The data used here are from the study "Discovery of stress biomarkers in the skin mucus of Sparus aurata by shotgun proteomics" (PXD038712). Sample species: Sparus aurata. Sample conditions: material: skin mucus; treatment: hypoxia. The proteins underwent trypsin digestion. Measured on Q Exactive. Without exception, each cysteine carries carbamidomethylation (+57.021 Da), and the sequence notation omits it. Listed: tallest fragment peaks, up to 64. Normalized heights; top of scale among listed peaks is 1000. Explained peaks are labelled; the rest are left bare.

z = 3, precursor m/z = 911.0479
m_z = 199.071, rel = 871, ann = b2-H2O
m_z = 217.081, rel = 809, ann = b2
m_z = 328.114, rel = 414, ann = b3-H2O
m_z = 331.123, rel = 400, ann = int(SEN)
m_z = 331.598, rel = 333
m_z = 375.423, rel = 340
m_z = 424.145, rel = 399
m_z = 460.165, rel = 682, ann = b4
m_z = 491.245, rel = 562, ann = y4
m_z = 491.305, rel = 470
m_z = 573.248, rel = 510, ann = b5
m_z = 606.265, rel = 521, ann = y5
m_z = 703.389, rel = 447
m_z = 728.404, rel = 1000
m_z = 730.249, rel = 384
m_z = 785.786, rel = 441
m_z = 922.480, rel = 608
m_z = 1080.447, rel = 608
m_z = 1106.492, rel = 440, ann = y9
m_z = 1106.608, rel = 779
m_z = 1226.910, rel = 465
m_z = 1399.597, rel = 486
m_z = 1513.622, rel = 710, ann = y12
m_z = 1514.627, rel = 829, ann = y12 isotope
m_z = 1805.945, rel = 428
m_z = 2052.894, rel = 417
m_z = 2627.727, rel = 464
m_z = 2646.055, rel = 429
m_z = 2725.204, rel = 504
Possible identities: {"(+42.01)-SSENLDSDTQVDYEDEKQDSQEK": "strong"}
PTMs: acetylation on the N-terminus | Molecular formula: C109H167N29O53 | Calculated mass: 2730.1264 Da | Precursor mass error: -1.7 ppm | Cleavages seen: 7 of 22 | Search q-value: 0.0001 | Protein's organism: Sparus aurata | Stretches of unproven order: S1-S2, E3-N4, D6-V11, D12-E14, D15-Q18, S20-K23